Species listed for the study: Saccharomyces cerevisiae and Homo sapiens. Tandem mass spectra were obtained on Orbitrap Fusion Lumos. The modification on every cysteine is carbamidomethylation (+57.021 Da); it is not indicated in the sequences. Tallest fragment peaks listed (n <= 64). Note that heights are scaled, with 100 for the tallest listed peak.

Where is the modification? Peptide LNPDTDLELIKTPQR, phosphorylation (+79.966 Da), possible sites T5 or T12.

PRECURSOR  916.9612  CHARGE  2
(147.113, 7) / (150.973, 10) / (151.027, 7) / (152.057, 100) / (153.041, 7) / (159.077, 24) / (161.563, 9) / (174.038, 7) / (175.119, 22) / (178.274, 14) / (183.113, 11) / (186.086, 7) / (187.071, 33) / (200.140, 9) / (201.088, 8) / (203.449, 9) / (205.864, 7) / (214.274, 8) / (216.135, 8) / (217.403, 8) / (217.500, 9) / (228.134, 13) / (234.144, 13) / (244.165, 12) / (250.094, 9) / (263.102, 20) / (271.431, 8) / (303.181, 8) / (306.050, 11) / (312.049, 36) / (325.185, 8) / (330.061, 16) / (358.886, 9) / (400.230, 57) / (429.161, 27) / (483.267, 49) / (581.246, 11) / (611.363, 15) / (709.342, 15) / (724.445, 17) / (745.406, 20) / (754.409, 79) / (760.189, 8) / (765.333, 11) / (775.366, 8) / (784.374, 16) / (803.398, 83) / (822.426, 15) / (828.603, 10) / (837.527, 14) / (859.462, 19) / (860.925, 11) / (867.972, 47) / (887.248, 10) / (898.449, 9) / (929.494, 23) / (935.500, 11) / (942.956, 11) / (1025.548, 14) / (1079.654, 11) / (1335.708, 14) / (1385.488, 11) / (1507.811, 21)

The ions y4 at 581.246, y5 at 709.342 and y6 at 822.426 fit T12 and not T5. LNPDTDLELIKT[Phospho]PQR, with T12 as the site.

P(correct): 0.99
Fragment annotation: 175.119 is y1; 200.140 is a2; 228.134 is b2; 303.181 is y2; 325.185 is b3; 400.230 is y3; 429.161 is internal PDTD; 483.267 is y4-H3PO4; 581.246 is y4; 611.363 is y5-H3PO4; 709.342 is y5; 724.445 is y6-H3PO4; 754.409 is y13-H3PO4++; 803.398 is y13++; 822.426 is y6; 837.527 is y7-H3PO4; 867.972 is parent-H3PO4++; 935.500 is y7; 1079.654 is y9-H3PO4; 1335.708 is b12-H3PO4; 1507.811 is y13-H3PO4